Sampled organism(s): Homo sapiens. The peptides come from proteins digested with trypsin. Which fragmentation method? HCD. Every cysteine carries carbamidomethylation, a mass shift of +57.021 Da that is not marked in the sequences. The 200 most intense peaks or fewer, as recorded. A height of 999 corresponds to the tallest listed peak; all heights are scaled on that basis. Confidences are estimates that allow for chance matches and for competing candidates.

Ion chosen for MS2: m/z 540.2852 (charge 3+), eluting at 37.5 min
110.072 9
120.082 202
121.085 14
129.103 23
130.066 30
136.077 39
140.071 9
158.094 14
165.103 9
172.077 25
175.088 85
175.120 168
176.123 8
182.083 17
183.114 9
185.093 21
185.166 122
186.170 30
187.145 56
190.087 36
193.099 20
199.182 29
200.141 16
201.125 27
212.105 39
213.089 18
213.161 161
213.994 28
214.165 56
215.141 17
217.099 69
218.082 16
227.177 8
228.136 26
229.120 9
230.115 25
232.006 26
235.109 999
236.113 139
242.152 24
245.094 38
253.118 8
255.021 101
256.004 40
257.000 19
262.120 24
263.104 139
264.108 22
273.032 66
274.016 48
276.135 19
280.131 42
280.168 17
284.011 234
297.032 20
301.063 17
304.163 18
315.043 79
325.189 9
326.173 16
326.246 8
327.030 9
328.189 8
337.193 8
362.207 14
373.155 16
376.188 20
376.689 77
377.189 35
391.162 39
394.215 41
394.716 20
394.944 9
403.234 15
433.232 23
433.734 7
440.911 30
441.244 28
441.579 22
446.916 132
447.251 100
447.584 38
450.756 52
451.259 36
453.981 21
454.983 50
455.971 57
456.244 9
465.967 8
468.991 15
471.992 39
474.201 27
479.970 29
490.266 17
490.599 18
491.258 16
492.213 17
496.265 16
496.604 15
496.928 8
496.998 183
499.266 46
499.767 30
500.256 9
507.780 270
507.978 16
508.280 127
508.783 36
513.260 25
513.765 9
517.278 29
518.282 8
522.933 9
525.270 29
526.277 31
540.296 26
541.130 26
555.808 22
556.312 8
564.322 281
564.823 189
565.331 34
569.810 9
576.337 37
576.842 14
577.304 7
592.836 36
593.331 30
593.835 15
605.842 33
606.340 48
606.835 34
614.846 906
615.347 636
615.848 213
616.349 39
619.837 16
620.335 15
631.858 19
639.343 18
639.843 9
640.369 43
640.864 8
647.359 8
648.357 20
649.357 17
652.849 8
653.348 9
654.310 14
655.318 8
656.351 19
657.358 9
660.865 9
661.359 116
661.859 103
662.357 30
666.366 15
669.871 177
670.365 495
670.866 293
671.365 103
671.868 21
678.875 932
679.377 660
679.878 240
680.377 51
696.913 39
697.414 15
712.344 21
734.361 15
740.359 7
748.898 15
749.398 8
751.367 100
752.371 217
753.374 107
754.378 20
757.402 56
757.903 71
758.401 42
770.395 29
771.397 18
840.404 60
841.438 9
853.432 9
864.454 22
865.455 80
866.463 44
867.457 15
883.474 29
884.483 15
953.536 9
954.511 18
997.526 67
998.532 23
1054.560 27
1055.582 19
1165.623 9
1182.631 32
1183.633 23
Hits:
1. DFQTINLNRNVER (confidence 99%)
Elemental formula: C68H111N23O23
Monoisotopic mass: 1617.8223 Da
Backbone bonds with an ion: 11 of 12
Observed mass: 1617.834 Da
Residues whose order the peaks leave open: D1-F2
Marked peaks:
| m/z | ion |
|---|---|
| 175.120 | y1 |
| 304.163 | y2 |
| 403.234 | y3 |
| 517.278 | y4 |
| 337.193 | y5^2+ |
| 394.215 | y6^2+ |
| 450.756 | y7^2+ |
| 507.780 | y8^2+ |
| 564.322 | y9^2+ |
| 614.846 | y10^2+ |
| 678.875 | y11^2+ |
| 263.104 | b2 |
| 391.162 | b3 |
| 492.213 | b4 |
| 158.094 | y1-NH3 |
| 499.266 | y4-H2O |
| 656.351 | y5-NH3 |
| 328.189 | y5-H2O^2+ |
| 770.395 | y6-NH3 |
| 883.474 | y7-NH3 |
| 997.526 | y8-NH3 |
| 555.808 | y9-NH3^2+ |
| 605.842 | y10-H2O^2+ |
| 669.871 | y11-H2O^2+ |
| 670.365 | y11-NH3^2+ |
| 245.094 | b2-H2O |
| 373.155 | b3-H2O |
| 474.201 | b4-H2O |
| 235.109 | a2 |
| 187.145 | internal-TI-CO |
| 200.141 | internal-IN-CO |
| 201.125 | internal-VE-CO |
| 212.105 | internal-QT-H2O |
| 215.141 | internal-TI |
| 228.136 | internal-IN |
| 229.120 | internal-VE |
| 230.115 | internal-QT |
| 276.135 | internal-FQ |
| 490.266 | internal-FQTI |
| 120.082 | F immonium |
| 121.085 | F immonium M+1 |
| 176.123 | y1 M+1 |
| 236.113 | a2 M+1 |
| 264.108 | b2 M+1 |
| 394.716 | y6^2+ M+1 |
| 451.259 | y7^2+ M+1 |
| 508.280 | y8^2+ M+1 |
| 508.783 | y8^2+ M+2 |
| 518.282 | y4 M+1 |
| 556.312 | y9-NH3^2+ M+1 |
| 564.823 | y9^2+ M+1 |
| 606.340 | y10-H2O^2+ M+1 |
| 615.347 | y10^2+ M+1 |
| 615.848 | y10^2+ M+2 |
| 616.349 | y10^2+ M+3 |
| 657.358 | y5-NH3 M+1 |
| 670.866 | y11-NH3^2+ M+1 |
| 671.365 | y11-NH3^2+ M+2 |
| 671.868 | y11-NH3^2+ M+3 |
| 679.377 | y11^2+ M+1 |
| 679.878 | y11^2+ M+2 |
| 680.377 | y11^2+ M+3 |
| 771.397 | y6-NH3 M+1 |
| 884.483 | y7-NH3 M+1 |
| 998.532 | y8-NH3 M+1 |